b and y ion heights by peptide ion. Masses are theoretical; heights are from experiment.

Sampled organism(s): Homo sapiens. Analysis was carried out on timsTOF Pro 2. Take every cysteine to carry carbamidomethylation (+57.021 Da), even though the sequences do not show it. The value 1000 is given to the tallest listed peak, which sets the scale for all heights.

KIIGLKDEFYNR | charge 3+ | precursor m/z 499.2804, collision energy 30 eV
289.162:893 [y2]
452.225:742 [y3]
486.233:1000 [y7++]
525.376:764 [b5]
542.775:989 [y8++]
571.285:753 [y9++]
599.294:672 [y4]
627.828:1000 [y10++]
653.471:446 [b6]
684.370:844 [y11++]
728.336:995 [y5]
768.498:548 [b7]
843.363:753 [y6]
897.540:280 [b8]
971.458:629 [y7]
1084.542:479 [y8]
1141.564:747 [y9]

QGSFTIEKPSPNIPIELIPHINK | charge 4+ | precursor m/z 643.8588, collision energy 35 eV
261.156:554 [y2]
304.679:929 [y5++]
374.240:349 [y3]
420.188:365 [b4]
511.299:375 [y4]
521.235:228 [b5]
538.275:122 [b10++]
587.353:359 [y10++]
608.352:1000 [y5]
634.320:177 [b6]
643.822:777 [b12++]
700.364:271 [b13++]
721.436:248 [y6]
748.891:248 [b14++]
763.362:170 [b7]
834.520:456 [y7]
891.457:261 [b8]
963.562:517 [y8]
1076.646:220 [y9]
1173.699:506 [y10]
1399.722:124 [b13]

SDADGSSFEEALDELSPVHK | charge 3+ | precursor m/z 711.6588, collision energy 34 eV
274.103:858 [b3]
480.293:633 [y4]
567.325:633 [y5]
680.409:852 [y6]
800.896:1000 [y14++]
809.452:633 [y7]
872.923:225 [y16++]
924.479:515 [y8]
1108.600:710 [y10]

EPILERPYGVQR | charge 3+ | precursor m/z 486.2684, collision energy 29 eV
360.195:515 [y6++]
459.267:672 [y4]
502.767:1000 [y8++]
559.309:696 [y9++]
577.814:229 [b10++]
615.851:396 [y10++]
622.331:198 [y5]
719.383:379 [y6]

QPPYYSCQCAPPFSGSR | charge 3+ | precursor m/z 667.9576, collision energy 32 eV
325.666:242 [y6++]
374.193:269 [y7++]
406.204:197 [y4]
486.235:388 [b4]
553.273:140 [y5]
649.298:144 [b5]
650.326:574 [y6]
736.330:101 [b6]
747.378:1000 [y7]
818.416:161 [y8]
888.877:134 [y15++]
896.361:191 [b7]
978.446:114 [y9]
1024.419:101 [b8]
1106.505:57 [y10]
1184.450:79 [b9]
1255.487:144 [b10]

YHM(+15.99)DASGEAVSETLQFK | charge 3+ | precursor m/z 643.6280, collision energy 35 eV
294.181:232 [y2]
389.645:459 [b7++]
422.240:250 [y3]
448.165:250 [b3]
454.166:333 [b8++]
535.324:407 [y4]
563.192:314 [b4]
634.229:342 [b5]
636.372:279 [y5]
721.261:220 [b6]
741.360:204 [y14++]
765.414:215 [y6]
778.282:232 [b7]
852.446:1000 [y7]
907.325:258 [b8]
951.515:155 [y8]
978.362:478 [b9]
1022.552:276 [y9]
1077.431:335 [b10]
1164.463:248 [b11]
1208.616:124 [y11]
1394.553:112 [b13]

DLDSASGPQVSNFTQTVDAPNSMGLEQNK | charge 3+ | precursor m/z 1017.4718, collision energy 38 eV
344.145:818 [b3]
502.214:659 [b5]
518.257:1000 [y4]
559.269:735 [y10++]
589.246:665 [b6]
631.341:741 [y5]
652.301:776 [y12++]
688.362:429 [y6]
816.388:676 [y15++]
866.912:923 [y16++]
970.448:500 [b10]
1020.478:359 [y9]
1117.531:500 [y10]
1171.523:394 [b12]
1231.584:447 [y23++]
1303.595:276 [y12]

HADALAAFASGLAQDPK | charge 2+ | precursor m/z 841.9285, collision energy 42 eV
209.103:676 [b2]
244.166:560 [y2]
395.167:889 [b4]
508.251:528 [b5]
558.288:431 [y5]
579.289:616 [b6]
650.326:621 [b7]
728.394:773 [y7]
797.394:537 [b8]
815.426:380 [y8]
868.431:569 [b9]
886.463:569 [y9]
955.463:551 [b10]
1012.485:264 [b11]
1033.531:347 [y10]
1104.568:1000 [y11]
1175.605:338 [y12]
1288.690:514 [y13]
1439.691:579 [b15]
1474.754:241 [y15]

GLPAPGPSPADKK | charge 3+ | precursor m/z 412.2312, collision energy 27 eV
448.745:1000 [y9++]
484.264:762 [y10++]
532.790:638 [y11++]
544.790:621 [b12++]
590.330:514 [b7]
799.431:571 [y8]
896.484:287 [y9]
967.521:390 [y10]
1064.573:333 [y11]

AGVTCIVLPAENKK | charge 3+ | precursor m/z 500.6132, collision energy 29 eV
329.182:208 [b4]
389.251:308 [y3]
489.213:266 [b5]
586.329:325 [y10++]
589.330:187 [y5]
602.297:214 [b6]
636.853:260 [y11++]
686.383:1000 [y6]
686.387:312 [y12++]
701.365:298 [b7]
714.898:304 [y13++]
799.467:239 [y7]
814.449:197 [b8]
898.536:335 [y8]
1011.620:168 [y9]

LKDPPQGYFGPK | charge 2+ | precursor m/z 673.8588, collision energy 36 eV
244.166:676 [y2]
301.187:627 [y3]
357.213:1000 [b3]
448.255:414 [y4]
668.340:873 [y6]
796.399:603 [y7]
893.452:529 [y8]
990.504:303 [y9]
1046.531:45 [b9]
1105.531:742 [y10]

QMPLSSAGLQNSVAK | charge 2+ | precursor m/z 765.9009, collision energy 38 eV
218.150:257 [y2]
357.159:722 [b3]
404.250:299 [y4]
470.243:1000 [b4]
518.293:951 [y5]
557.275:681 [b5]
646.352:771 [y6]
715.344:833 [b7]
759.436:819 [y7]
816.457:69 [y8]
887.495:861 [y9]
974.527:625 [y10]
1061.559:944 [y11]
1271.695:604 [y13]

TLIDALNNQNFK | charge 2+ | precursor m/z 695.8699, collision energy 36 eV
215.139:1000 [b2]
294.181:548 [y2]
408.224:870 [y3]
514.287:582 [b5]
627.371:599 [b6]
650.326:463 [y5]
764.369:322 [y6]
877.453:604 [y7]
1063.517:587 [y9]
1176.601:373 [y10]
1244.627:622 [b11]